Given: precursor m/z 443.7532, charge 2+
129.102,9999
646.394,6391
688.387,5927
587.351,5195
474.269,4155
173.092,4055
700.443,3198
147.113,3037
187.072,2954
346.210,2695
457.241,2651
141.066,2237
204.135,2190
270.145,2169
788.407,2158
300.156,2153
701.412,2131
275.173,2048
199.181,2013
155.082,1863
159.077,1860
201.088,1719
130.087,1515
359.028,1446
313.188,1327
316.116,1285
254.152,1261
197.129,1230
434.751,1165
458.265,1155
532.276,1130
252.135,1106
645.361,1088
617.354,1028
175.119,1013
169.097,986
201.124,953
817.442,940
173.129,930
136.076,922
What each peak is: y1 at 147.11, y2 at 204.14, y3 at 275.17, y4 at 346.21, y5 at 474.27, y6 at 587.35, y7 at 700.44, b2 at 187.07, b3 at 300.16, y1-H2O at 129.10, y1-NH3 at 130.09, y5-NH3 at 457.24, a2 at 159.08, p-H2O²⁺ at 434.75, internal LQA at 313.19
Possible peptides:
* ADLLQAAGK (near certain, 99%)
Precursor mass error: -0.2 ppm
Matched intensity: 49%
Measured neutral mass: 885.492 Da

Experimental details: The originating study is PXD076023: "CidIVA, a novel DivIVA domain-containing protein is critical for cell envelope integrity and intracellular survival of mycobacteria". Sample conditions: organism: Mycobacterium smegmatis; material: cell lysate immunoprecipitate; treatment: anti-FLAG pull-down; time: 12 h growth. The digest was prepared with trypsin. The peptide ions were fragmented by HCD; the mass spectrometer was orbitrap.